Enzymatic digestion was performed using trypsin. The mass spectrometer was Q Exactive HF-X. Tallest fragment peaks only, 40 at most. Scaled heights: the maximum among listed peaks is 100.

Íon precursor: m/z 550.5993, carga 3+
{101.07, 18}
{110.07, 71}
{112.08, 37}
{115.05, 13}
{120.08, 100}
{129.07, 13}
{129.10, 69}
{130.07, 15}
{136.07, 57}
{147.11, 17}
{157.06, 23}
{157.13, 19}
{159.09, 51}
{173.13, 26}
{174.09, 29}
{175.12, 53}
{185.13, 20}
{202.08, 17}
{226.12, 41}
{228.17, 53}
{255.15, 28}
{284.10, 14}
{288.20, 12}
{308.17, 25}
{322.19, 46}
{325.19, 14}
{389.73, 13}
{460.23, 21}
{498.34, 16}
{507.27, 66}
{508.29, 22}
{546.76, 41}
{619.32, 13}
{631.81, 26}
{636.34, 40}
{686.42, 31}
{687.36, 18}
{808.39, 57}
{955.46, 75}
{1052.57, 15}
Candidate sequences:
- NSWGLHFGDQGYIR (prob. 99%)
PTMs: none
Molecular formula: C75H104N22O21
Precursor mass error: +0.9 ppm
Share of listed intensity explained: 53%
Bond coverage: 9 of 13
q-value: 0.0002
Stretches of unproven order: N1-S2, G4-L5, G8-D9, G11-Y12
Identified fragments: imm(F) 120.08; y8 955.46; imm(H) 110.07; imm(Y) 136.07; y7 808.39; y1 175.12; imm(W) 159.09; y9(2+) 546.76; y5 636.34; a2 174.09; y11(2+) 631.81; GLH internal 308.17; y4 508.29; imm(Q) 101.07; b2 202.08; y5-NH3 619.32; y2 288.20